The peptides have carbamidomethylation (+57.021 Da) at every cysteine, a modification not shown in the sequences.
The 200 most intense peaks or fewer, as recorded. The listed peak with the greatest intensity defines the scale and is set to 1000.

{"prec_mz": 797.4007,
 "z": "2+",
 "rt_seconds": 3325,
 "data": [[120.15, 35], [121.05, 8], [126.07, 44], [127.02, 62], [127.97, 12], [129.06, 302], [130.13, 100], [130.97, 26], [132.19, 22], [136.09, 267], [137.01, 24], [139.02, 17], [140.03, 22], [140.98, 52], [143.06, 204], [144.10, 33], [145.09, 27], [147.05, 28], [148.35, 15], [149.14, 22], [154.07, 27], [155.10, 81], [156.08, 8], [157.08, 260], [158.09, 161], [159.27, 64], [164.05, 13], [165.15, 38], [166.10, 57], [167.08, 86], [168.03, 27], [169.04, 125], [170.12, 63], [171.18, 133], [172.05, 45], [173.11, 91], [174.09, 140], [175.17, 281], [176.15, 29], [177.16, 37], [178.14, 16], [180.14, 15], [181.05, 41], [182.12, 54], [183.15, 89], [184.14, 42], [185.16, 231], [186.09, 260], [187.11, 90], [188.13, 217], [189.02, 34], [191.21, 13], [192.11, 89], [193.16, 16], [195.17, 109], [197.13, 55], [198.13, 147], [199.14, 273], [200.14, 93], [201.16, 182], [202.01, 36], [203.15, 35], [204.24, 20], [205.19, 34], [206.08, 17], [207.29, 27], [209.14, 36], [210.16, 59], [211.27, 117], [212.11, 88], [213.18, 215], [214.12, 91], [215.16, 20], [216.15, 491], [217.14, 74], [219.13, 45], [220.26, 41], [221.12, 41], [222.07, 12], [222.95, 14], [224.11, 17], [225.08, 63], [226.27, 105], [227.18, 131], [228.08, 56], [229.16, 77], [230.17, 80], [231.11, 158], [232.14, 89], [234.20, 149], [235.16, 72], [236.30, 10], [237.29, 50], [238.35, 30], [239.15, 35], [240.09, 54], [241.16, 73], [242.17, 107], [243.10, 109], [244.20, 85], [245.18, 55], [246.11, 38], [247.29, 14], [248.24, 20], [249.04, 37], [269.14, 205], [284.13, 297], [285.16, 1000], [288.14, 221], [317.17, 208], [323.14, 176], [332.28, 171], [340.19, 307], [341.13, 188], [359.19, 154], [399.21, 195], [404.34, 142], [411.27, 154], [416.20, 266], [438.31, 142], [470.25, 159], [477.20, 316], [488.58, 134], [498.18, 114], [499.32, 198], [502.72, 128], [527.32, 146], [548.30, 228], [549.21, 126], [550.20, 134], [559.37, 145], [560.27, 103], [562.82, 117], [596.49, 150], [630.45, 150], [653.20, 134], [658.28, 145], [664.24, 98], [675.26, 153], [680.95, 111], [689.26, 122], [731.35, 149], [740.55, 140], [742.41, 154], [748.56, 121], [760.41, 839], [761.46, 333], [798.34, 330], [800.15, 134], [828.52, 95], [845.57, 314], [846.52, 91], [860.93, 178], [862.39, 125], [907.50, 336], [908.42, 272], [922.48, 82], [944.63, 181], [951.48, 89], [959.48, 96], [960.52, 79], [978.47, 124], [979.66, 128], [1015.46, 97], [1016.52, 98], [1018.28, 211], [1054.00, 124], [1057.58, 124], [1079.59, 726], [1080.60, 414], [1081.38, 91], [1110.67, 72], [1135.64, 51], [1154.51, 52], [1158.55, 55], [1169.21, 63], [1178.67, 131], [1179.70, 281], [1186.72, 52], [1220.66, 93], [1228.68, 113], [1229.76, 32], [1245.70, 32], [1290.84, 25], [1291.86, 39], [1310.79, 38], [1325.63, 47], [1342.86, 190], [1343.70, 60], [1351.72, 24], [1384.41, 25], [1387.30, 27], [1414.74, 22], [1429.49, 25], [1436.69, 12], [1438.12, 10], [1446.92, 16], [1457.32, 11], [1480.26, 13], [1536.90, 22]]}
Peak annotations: 147.05 = y1+ +K | 234.20 = y2+ +S | 477.20 = y5+ +TAA | 548.30 = y6+ +A | 760.41 = y8+ +PD | 907.50 = y9+ +F | 978.47 = y10+ +A | 1079.59 = y11+ +T | 1178.67 = y12+ +V | 157.08 = b2+ +VG | 285.16 = b3+ +Q | 416.20 = b4+ +M | 216.15 = y2-H2O+ | 288.14 = y3-NH3+ | 359.19 = y4-NH3+ | 742.41 = y8-H2O+ | 399.21 = b4-NH3+ | 498.18 = b5-NH3+ | 129.06 = a2+ | 120.15 = F immonium | 761.46 = y8+ isotope | 1080.60 = y11+ isotope
ID: VGQMVTAFPDATAASK (0.99)
Mods: none
Chemical formula: C69H112N18O23S
Share of listed intensity explained: 29%
Cleavages seen: 11 of 15
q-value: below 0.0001

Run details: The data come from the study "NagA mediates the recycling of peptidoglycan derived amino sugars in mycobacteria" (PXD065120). The sample under study is from Mycolicibacterium smegmatis. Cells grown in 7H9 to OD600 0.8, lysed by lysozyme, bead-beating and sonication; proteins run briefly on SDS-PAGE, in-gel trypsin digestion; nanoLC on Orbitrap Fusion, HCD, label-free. The sample: material: whole cells; medium: Middlebrook 7H9; time: mid-exponential phase (OD600 0.8); genotype: wild type. Proteins were digested with trypsin. Instrument: Orbitrap Fusion. Fragments were measured at unit resolution, so match them within 0.5 m/z.